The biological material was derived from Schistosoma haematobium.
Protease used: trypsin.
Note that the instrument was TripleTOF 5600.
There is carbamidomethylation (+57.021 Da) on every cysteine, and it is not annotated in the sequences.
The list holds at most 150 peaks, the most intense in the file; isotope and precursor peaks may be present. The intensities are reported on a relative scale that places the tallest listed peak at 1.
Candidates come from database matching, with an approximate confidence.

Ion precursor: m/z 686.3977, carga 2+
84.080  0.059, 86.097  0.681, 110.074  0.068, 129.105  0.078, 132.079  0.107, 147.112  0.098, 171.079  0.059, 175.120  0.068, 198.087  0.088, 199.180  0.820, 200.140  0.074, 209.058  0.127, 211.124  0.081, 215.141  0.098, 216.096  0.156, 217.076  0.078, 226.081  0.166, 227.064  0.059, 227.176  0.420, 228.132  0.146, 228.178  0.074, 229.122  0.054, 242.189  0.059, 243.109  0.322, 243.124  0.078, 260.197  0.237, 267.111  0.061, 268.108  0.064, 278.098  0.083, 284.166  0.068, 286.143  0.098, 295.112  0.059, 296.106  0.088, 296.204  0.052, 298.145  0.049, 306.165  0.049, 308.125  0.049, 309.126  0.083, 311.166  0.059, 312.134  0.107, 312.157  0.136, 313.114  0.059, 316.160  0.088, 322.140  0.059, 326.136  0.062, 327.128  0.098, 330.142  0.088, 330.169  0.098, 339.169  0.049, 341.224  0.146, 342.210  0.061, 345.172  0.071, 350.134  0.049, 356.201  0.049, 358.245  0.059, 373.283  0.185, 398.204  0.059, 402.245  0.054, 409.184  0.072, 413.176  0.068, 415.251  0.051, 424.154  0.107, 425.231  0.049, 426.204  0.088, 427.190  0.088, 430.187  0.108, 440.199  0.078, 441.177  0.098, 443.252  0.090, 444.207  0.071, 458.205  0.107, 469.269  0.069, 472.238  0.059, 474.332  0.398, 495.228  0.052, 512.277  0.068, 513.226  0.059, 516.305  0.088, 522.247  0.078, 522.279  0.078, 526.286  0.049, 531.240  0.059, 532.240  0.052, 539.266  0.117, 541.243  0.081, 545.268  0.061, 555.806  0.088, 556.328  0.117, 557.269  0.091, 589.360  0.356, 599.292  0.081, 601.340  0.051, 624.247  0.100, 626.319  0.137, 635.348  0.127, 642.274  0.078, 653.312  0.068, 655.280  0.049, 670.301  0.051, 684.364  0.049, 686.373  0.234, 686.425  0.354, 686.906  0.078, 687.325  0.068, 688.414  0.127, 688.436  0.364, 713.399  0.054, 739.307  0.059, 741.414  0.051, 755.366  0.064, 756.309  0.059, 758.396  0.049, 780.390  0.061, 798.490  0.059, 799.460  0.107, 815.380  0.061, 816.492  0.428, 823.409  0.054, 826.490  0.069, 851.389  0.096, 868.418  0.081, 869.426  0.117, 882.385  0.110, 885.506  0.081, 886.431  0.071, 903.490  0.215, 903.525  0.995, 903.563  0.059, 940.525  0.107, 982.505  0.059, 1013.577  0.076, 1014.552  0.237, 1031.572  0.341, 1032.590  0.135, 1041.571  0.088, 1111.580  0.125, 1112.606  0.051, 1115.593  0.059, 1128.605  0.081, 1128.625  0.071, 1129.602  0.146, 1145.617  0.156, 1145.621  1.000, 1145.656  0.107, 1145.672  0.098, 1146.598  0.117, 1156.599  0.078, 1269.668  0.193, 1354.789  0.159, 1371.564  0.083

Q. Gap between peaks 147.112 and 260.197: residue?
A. The difference is 113.085, which corresponds to leucine or isoleucine (L/I), residue mass 113.084.

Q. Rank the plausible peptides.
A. LINQSQVDTLIK
Conf.: secure

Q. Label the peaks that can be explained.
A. 84.080: K-NH3 immonium | 86.097: L/I immonium | 147.112: y1 | 198.087: internal QS-H2O | 199.180: a2 | 215.141: internal TL | 216.096: internal QS | 227.176: b2 | 228.178: b2 M+1 | 242.189: y2-H2O | 243.109: internal NQ | 260.197: y2 | 312.134: internal NQS-H2O | 312.157: internal DTL-H2O | 330.142: internal NQS | 330.169: internal DTL | 341.224: b3 | 373.283: y3 | 443.252: y8-H2O(2+) | 444.207: internal QVDT | 469.269: b4 | 474.332: y4 | 589.360: y5 | 684.364: b6 | 688.414: y6 | 799.460: y7-NH3 | 816.492: y7 | 885.506: y8-H2O | 903.525: y8 | 982.505: b9-NH3 | 1013.577: y9-H2O | 1014.552: y9-NH3 | 1031.572: y9 | 1112.606: b10 | 1128.605: y10-NH3 | 1145.617: y10

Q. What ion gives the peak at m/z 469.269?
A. m/z 469.269: b4, the first 4 residues (LINQ), charge 1+.